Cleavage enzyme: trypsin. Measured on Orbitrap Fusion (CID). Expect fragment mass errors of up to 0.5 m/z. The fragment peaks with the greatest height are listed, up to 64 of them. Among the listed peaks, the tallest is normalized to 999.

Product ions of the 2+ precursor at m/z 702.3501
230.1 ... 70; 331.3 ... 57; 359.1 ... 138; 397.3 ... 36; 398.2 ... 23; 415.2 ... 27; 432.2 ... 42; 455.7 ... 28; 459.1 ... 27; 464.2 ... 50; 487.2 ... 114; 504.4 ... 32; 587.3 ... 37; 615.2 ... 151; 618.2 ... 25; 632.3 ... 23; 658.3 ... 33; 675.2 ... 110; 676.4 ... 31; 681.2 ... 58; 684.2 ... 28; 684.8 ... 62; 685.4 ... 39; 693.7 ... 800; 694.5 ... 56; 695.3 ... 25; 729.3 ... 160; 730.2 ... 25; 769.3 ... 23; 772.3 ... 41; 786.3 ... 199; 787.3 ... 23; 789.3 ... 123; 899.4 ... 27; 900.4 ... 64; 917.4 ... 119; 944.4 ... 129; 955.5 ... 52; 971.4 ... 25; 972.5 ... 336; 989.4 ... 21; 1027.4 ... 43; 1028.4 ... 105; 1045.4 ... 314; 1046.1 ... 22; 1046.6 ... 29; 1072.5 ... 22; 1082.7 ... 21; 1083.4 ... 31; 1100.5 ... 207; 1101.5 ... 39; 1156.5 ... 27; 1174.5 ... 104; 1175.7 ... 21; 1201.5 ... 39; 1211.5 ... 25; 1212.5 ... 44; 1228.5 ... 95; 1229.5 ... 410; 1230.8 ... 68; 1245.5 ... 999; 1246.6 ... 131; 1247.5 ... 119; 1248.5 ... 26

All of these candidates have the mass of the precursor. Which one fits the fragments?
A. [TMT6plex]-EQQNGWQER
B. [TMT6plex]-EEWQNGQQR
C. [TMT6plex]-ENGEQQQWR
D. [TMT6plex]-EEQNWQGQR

Which one? A, [TMT6plex]-EQQNGWQER. Matching the b and y ions to the spectrum gives 15 for A, 6 for B, 4 for C and 6 for D.

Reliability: 99%
Labelled peaks:
432.2,y3
618.2,y4
675.2,y5
789.3,y6
917.4,y7
1045.4,y8
359.1,b1
487.2,b2
615.2,b3
729.3,b4
786.3,b5
972.5,b6
1100.5,b7
1229.5,b8
415.2,y3-NH3
658.3,y5-NH3
772.3,y6-NH3
899.4,y7-H2O
900.4,y7-NH3
1027.4,y8-H2O
1028.4,y8-NH3
769.3,b5-NH3
955.5,b6-NH3
1083.4,b7-NH3
1211.5,b8-H2O
1212.5,b8-NH3
331.3,a1
587.3,a3
944.4,a6
1072.5,a7
1201.5,a8
693.7,parent-H2O++
676.4,y5 isotope
730.2,b4 isotope
787.3,b5 isotope
1101.5,b7 isotope